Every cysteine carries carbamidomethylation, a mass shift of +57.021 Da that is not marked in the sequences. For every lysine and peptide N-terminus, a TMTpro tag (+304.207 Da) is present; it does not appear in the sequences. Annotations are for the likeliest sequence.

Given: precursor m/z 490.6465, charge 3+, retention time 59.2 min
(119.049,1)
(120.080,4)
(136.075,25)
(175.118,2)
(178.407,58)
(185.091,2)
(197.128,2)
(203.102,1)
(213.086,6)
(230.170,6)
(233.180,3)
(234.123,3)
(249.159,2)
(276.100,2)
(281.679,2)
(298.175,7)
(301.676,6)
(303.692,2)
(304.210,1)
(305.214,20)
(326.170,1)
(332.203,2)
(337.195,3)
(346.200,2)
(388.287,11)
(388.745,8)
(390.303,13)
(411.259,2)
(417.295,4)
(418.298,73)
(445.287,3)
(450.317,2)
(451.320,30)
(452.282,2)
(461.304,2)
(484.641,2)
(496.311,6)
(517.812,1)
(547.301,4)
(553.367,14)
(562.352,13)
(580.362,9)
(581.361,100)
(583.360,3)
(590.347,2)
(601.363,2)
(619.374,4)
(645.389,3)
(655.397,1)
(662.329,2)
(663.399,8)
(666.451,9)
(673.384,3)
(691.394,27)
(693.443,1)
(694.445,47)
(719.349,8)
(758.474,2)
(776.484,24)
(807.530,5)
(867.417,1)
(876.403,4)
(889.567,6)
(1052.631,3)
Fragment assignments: 451.320 [y1], 663.399 [y3], 332.203 [y3++], 776.484 [y4], 388.745 [y4++], 889.567 [y5], 445.287 [y5++], 1052.631 [y6], 418.298 [b1], 581.361 [b2], 694.445 [b3], 807.530 [b4], 645.389 [y3-H2O], 758.474 [y4-H2O], 517.812 [y6-H2O++], 390.303 [a1], 553.367 [a2], 666.451 [a3], 484.641 [parent-H2O+++], 185.091 [internal-PD-CO], 213.086 [internal-PD], 326.170 [internal-LPD], 136.075 [imm. Y], 305.214 [tag ion]
Leading candidate: IYLLPDK
Estimated confidence: near certain
Precursor mass error: +1.8 ppm
Intensity explained: 65%
Cleavages seen: 5 of 6
Source protein: Synaptotagmin-7 (SYT7, O43581)
Location: 177-183
Precursor neutral mass: 1468.918 Da
Order not shown by the fragments: P5-D6

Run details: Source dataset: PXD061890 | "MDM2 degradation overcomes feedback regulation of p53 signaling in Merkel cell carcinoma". This sample is of Homo sapiens origin. Proteins were digested with trypsin. Spectra from Orbitrap Fusion Lumos, fragmentation method HCD.